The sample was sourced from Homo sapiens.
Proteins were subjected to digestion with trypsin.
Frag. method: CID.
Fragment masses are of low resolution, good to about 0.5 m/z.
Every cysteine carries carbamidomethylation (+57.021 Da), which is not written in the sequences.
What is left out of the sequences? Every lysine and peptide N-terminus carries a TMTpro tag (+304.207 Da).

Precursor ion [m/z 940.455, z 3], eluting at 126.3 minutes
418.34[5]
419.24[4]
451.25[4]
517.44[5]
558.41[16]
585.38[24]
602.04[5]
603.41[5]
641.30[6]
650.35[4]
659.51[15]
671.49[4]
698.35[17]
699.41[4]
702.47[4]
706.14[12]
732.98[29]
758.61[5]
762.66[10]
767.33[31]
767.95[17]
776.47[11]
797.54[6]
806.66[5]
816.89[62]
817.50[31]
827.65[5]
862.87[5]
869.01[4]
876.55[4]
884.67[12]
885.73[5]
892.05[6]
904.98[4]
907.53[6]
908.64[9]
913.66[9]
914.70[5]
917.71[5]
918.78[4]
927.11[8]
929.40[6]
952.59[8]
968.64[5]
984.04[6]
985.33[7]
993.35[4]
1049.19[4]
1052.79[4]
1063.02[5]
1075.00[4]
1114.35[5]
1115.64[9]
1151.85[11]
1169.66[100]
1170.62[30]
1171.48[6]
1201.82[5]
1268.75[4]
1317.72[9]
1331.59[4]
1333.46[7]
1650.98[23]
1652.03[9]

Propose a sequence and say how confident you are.
NLASDFYSDFSVPSTSVGSYESR (confident, 99%)

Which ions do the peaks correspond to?
b7^2	558.41
y11^2 or b3-18	585.38
b3	603.41
y5	641.30
b9^2	659.51
y6	698.35
y6 13C	699.41
b10^2	732.98
b11-18^2	767.33
b11^2	776.47
y7	797.54
b12-18^2	816.89
y8	884.67
y8 13C	885.73
b6	952.59
b7	1115.64
y11	1169.66
y11 13C	1170.62
y12	1268.75
b9	1317.72
b12	1650.98
b12 13C	1652.03

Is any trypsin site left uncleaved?
There are none.

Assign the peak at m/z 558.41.
At m/z 558.41 the ion is b7^2, which denotes the first 7 residues (NLASDFY), charge 2+.